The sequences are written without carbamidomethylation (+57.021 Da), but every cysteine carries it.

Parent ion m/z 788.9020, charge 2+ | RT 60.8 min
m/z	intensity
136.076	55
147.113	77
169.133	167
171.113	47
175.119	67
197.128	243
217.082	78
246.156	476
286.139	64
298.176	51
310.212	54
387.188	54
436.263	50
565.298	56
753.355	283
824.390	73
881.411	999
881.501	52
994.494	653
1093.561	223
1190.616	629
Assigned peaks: 136.076 = immonium Y | 169.133 = int PV-CO | 171.113 = b2 | 175.119 = y1 | 197.128 = int PV | 217.082 = int DT | 246.156 = y2 | 286.139 = b3 | 298.176 = int TPV | 310.212 = int PVI | 387.188 = b4 | 565.298 = b6-H2O | 753.355 = y7 | 824.390 = y8 | 881.411 = y9 | 994.494 = y10 | 1093.561 = y11 | 1190.616 = y12
Suggested sequence: IGDTPVIGAGTYADAR
Probability: 99%
Modified residues: none
Calculated mass: 1575.7893 Da
Mass error: +0.1 ppm
Source protein: beta-aspartyl-peptidase (KK1_002972, A0A151SPL9)
Location: 216-231
Order not shown by the fragments: I1-G2, G10-D14

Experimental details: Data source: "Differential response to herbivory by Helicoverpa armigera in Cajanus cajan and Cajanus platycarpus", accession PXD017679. Source organism: Cajanus cajan. Sample conditions: material: leaf. Digestion: trypsin. The measurements were made on Q Exactive HF.